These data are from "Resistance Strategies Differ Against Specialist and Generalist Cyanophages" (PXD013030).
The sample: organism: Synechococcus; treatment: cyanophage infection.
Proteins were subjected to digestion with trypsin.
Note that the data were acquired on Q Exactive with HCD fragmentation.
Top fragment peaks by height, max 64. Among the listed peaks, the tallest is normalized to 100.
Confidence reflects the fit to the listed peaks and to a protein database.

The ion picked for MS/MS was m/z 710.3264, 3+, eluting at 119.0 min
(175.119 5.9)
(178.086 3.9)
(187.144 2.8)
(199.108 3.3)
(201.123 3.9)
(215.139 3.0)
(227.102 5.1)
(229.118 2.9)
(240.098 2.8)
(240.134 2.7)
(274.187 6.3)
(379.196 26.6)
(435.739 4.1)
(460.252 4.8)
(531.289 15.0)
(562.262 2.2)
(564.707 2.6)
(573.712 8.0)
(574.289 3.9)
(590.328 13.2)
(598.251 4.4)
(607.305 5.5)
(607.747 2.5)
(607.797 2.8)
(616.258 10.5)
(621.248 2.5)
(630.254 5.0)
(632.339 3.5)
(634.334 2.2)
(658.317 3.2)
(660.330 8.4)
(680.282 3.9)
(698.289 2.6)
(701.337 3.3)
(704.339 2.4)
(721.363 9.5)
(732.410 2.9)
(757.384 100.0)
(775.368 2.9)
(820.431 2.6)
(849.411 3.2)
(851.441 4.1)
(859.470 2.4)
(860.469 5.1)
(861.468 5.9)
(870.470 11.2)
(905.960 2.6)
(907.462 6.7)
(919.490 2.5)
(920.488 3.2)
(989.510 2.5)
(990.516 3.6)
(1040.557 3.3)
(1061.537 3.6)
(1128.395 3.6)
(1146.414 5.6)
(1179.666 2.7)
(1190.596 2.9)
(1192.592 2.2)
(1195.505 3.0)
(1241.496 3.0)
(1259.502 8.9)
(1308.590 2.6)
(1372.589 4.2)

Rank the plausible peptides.
EM[Oxidation]HQGVM[Oxidation]EDGLLPEAGEVR (confident)

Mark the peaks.
- 175.119: y1
- 274.187: y2
- 460.252: y4
- 531.289: y5
- 660.330: y6
- 757.384: y7
- 379.196: y7++
- 870.470: y8
- 435.739: y8++
- 698.289: b6
- 1146.414: b10
- 573.712: b10++
- 1259.502: b11
- 630.254: b11++
- 1372.589: b12
- 849.411: y16-H2O++
- 680.282: b6-H2O
- 564.707: b10-H2O++
- 1195.505: b11-CH4SO
- 1241.496: b11-H2O
- 621.248: b11-H2O++
- 1308.590: b12-CH4SO
- 199.108: internal PE-CO
- 201.123: internal EV-CO
- 227.102: internal PE
- 229.118: internal EV

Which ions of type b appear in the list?
b6, b10, b11 and b12.

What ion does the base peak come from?
That peak, m/z 757.384, is y7: the last 7 residues (PEAGEVR), charge 1+.

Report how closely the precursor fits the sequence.
theoretical_mz=710.3261; error=+0.4 ppm.